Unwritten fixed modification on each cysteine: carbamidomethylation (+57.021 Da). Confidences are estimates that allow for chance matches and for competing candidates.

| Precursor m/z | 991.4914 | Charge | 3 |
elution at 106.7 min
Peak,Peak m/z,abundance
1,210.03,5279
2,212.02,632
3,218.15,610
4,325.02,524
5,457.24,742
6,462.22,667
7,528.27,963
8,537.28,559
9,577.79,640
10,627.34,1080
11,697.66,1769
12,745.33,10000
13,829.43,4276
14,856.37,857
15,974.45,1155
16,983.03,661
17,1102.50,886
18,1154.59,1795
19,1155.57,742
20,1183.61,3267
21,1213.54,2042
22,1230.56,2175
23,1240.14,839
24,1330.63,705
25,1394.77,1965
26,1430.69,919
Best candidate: AVTQGAVDQANVFQLTVQQTQPGEEDAK
Confidence: 0.90
Could also be: n/a
Monoisotopic mass: 2971.4523 Da
Intensity explained: 52%
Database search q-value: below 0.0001
Protein match: Type IV pilus inner membrane component PilN (pilN, G3XD30)
Residues: 160-187
Precursor neutral mass: 2971.452 Da
Ion assignments: 745.33 -> y7 | 1230.56 -> y11 | 1213.54 -> y11-NH3 | 1154.59 -> b12 | 974.45 -> y9 | 627.34 -> b7 | 528.27 -> b6 | 1430.69 -> y13 | 1102.50 -> y10 | 856.37 -> y8-NH3 | 457.24 -> b5 | 462.22 -> y4 | 218.15 -> y2

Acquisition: In terms of species, the sample is from Pseudomonas aeruginosa PAO1. Recorded for this sample: strain: PAO1; material: cell lysate; medium: iron-starvation medium. Protease for the digest: trypsin. Data were collected on Q Exactive.